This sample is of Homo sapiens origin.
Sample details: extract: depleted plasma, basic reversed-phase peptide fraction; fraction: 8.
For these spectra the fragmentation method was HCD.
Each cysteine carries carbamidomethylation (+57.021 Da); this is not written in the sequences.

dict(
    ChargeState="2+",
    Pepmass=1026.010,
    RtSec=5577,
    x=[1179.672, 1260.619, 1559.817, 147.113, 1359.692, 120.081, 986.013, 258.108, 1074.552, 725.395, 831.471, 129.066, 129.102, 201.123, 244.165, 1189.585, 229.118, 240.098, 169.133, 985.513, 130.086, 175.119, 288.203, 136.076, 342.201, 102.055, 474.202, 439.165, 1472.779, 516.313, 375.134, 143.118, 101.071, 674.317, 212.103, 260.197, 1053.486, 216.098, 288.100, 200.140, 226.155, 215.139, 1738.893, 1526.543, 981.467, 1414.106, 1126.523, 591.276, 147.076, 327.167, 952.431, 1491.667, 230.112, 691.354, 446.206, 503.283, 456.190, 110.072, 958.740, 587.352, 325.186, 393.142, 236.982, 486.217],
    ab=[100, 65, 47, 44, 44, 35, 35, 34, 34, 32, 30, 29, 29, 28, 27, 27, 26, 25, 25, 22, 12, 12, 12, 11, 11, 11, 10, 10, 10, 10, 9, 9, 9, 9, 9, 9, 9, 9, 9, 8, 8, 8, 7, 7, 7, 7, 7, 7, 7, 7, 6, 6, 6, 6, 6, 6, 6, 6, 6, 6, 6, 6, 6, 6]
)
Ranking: {"GTM[+15.9949]SVSLVADENPFAQGALK": "confident"}
Molecular formula: C88H143N23O31S; Source protein: Gelsolin (GSN, P06396); Taxon: Homo sapiens; Precursor neutral mass: 2050.005 Da; Order not fixed by the main ion series: G1-S4, E11-N12, P13-F14, Q16-A18
Explained peaks: y1+ 147.113; y2+ 260.197; y5+ 516.313; y6+ 587.352; y8+ 831.471; y10+ 1074.552; y11+ 1189.585; y12+ 1260.619; y13+ 1359.692; y14+ 1472.779; y15+ 1559.817; b4+ 393.142; y1-H2O+ 129.102; y1-NH3+ 130.086; b3-H2O+ 288.100; b4-H2O+ 375.134; b5-H2O+ 474.202; b7-H2O+ 674.317; immonium Q 101.071; immonium E 102.055; immonium F 120.081